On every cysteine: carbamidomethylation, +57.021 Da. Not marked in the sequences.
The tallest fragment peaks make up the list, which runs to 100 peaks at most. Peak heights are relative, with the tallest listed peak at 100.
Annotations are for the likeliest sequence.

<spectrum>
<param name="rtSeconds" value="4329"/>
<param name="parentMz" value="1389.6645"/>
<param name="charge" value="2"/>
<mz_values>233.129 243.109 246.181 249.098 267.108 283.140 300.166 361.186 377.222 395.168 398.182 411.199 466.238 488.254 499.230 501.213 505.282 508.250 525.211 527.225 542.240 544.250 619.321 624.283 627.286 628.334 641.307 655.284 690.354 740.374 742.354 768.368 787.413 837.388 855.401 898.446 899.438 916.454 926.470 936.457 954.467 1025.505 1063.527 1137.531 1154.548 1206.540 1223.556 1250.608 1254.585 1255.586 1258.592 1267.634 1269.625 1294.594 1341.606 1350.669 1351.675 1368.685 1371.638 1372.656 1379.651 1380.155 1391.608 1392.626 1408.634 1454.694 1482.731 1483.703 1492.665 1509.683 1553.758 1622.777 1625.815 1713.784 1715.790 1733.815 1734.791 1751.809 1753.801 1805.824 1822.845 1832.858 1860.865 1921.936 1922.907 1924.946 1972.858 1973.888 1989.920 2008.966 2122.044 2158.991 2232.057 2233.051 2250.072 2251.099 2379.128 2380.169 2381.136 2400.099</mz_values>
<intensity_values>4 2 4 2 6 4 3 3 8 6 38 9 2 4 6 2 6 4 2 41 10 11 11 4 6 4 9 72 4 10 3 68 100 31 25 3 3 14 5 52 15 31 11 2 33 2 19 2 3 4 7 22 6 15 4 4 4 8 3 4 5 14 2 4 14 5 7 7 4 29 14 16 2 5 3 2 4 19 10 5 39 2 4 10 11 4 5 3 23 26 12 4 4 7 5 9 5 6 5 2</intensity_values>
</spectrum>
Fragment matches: no assignments
ID: unknown
Precursor neutral mass: 2777.314 Da

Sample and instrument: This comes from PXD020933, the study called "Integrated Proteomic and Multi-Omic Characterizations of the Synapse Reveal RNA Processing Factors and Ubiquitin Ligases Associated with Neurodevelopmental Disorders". Species listed for the study: Homo sapiens and Mus musculus. The sample: strain: hiPSC-derived induced neurons; material: induced neurons; time: 3 weeks; extract: postsynaptic density fraction. Proteins were digested with trypsin. Run on Q Exactive, fragmented with HCD.